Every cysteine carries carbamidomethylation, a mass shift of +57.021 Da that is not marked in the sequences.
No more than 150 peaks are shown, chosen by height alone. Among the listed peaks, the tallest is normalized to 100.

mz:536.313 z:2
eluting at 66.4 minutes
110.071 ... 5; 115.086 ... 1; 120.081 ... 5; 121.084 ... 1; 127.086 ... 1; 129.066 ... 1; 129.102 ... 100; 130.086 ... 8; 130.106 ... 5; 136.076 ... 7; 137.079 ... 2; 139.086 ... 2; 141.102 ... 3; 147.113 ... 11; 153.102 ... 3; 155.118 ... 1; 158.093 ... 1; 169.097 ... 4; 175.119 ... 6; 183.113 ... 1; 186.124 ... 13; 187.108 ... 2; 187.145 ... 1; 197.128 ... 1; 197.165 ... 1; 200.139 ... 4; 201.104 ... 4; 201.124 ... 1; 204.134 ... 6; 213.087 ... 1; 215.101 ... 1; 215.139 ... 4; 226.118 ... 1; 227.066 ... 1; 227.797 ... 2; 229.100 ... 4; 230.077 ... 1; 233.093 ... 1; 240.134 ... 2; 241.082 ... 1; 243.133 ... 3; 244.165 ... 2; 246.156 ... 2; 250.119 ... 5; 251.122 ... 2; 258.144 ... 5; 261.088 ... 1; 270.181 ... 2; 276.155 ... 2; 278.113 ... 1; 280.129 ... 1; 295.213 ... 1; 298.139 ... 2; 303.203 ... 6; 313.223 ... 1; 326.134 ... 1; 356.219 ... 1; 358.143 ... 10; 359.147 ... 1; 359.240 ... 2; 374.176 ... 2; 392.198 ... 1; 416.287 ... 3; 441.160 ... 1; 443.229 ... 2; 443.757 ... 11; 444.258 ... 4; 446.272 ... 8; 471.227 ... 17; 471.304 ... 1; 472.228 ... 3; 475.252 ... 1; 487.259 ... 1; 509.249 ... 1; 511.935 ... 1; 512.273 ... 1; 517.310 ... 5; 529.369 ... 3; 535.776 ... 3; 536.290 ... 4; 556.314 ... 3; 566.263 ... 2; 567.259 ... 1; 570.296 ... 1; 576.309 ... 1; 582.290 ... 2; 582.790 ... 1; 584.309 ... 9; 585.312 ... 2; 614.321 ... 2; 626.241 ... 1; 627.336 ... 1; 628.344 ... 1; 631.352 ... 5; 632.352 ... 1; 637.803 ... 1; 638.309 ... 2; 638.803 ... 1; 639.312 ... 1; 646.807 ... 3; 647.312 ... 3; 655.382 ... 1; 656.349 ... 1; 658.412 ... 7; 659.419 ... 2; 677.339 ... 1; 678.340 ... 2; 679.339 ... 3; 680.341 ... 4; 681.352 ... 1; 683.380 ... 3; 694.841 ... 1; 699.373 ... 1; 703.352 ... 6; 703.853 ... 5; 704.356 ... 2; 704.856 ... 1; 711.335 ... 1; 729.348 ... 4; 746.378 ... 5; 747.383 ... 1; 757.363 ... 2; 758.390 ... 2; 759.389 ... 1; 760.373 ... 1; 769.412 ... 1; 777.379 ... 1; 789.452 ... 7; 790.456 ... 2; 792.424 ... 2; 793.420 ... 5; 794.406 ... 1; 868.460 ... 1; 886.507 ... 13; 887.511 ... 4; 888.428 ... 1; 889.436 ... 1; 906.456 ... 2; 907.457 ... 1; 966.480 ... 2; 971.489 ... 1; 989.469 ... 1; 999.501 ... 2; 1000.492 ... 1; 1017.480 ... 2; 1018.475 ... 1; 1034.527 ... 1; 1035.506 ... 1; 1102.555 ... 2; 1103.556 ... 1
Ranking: {"GKPMELIVGK": "99%"}
Monoisotopic mass: 1070.6158 Da
Bonds covered: 8 of 9
Protein: AH receptor-interacting protein (Aip, O08915)
Organism: Mus musculus
Observed mass: 1070.611 Da
Residues the ladder does not order: G1-K2
Fragment matches: 129.102 (y1-H2O) | 130.086 (y1-NH3) | 130.106 (y1-H2O 13C) | 147.113 (y1) | 169.097 (b2-NH3) | 186.124 (b2) | 187.108 (y2-NH3) | 204.134 (y2) | 270.181 (int(IVG)) | 303.203 (y3) | 356.219 (int(ELI)) | 358.143 (int(PME)) | 359.147 (int(PME) 13C) | 374.176 (int(MEL)) | 416.287 (y4) | 443.757 (y8++) | 444.258 (y8++ 13C) | 471.227 (int(PMEL)) | 472.228 (int(PMEL) 13C) | 487.259 (int(MELI)) | 529.369 (y5) | 584.309 (int(PMELI)) | 585.312 (int(PMELI) 13C) | 628.344 (a6) | 656.349 (b6) | 658.412 (y6) | 659.419 (y6 13C) | 683.380 (int(PMELIV)) | 789.452 (y7) | 790.456 (y7 13C) | 886.507 (y8) | 887.511 (y8 13C)

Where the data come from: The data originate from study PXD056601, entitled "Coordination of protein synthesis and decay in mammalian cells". Taxon: Mus musculus. The digesting enzyme was trypsin. MS instrument: Orbitrap Exploris 480 | fragmentation: HCD.